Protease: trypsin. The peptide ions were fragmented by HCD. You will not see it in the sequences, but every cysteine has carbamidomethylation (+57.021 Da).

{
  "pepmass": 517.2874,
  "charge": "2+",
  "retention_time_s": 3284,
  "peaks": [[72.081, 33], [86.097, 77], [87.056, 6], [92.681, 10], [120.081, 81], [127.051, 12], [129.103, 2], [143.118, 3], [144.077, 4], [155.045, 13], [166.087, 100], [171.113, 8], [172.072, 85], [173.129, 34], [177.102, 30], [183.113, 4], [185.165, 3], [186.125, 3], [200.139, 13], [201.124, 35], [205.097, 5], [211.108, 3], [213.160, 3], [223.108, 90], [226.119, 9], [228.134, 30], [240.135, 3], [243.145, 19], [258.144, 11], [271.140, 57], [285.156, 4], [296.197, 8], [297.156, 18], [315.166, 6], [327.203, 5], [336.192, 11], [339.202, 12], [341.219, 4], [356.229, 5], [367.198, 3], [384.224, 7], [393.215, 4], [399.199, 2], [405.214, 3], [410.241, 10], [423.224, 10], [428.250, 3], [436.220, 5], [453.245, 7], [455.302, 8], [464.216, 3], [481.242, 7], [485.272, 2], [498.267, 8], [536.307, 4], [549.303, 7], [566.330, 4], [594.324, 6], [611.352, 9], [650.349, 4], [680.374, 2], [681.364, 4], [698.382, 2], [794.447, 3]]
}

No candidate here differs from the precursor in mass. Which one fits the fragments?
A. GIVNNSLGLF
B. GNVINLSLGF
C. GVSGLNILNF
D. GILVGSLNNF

B, namely GNVINLSLGF.

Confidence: confident, 99%
Ions assigned:
72.081  imm V
86.097  imm L/I
87.056  imm N
120.081  imm F
143.118  int LG-CO
144.077  a_2
155.045  b_2-NH3
166.087  y_1
171.113  int LG
172.072  b_2
173.129  int LS-CO
183.113  int LS-H2O
185.165  int VI-CO
200.139  int IN-CO
201.124  int LS
205.097  y_2-H2O
213.160  int VI
223.108  y_2
228.134  int IN
240.135  int SLG-H2O
243.145  a_3
258.144  int SLG
271.140  b_3
297.156  int NLS-H2O
315.166  int NLS
327.203  int NVI
336.192  y_3
341.219  int INL
356.229  a_4
367.198  b_4-NH3
384.224  b_4
405.214  y_4-H2O
423.224  y_4
428.250  int INLS
481.242  b_5-NH3
498.267  b_5
536.307  y_5
594.324  b_6-NH3
611.352  b_6
650.349  y_6
680.374  b_7-H2O
698.382  b_7
794.447  b_8-NH3